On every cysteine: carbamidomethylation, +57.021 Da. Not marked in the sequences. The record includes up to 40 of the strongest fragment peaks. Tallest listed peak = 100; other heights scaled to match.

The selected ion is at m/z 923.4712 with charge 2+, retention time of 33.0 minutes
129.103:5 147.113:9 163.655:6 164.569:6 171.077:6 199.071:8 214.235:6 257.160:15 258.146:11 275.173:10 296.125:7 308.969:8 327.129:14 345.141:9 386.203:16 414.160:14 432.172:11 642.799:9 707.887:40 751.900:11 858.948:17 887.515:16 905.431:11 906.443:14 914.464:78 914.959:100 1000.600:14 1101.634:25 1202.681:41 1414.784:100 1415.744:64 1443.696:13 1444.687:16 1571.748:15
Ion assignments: [(914.959, "p-17^2+"), (1414.784, "y12"), (914.464, "p-18^2+"), (1202.681, "y10"), (707.887, "y12^2+"), (1101.634, "y9"), (858.948, "y15^2+"), (887.515, "y7"), (386.203, "y3-17"), (1444.687, "b13 iso1"), (1571.748, "b14"), (257.160, "y2-18"), (327.129, "b3-18"), (1000.600, "y8"), (414.160, "b4-18"), (1443.696, "b13"), (258.146, "y2-17"), (432.172, "b4"), (275.173, "y2"), (147.113, "y1"), (345.141, "b3"), (199.071, "b2-18"), (129.103, "y1-18")]
Interpretation: ESQSPDTTIQRTVQQK
Match confidence: very high, 99%
Competing matches: none in contention
Mods: none
Formula: C75H128N24O30
Matched intensity: 80%
Backbone bonds with an ion: 10 of 15
Protein match: Transportin-1 (TNPO1, Q92973)
Protein positions: 29-44
Protein's organism: Homo sapiens
Measured neutral mass: 1844.928 Da

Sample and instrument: This sample is of Homo sapiens origin. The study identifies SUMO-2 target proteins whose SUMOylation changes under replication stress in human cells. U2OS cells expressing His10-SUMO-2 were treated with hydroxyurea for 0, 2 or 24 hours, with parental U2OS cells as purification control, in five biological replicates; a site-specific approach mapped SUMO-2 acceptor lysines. Experimental condition: strain: U2OS; treatment: untreated; time: 0 h; extract: His10-SUMO-2 conjugate purification (denaturing). The sample was digested using trypsin. Fragmented using HCD.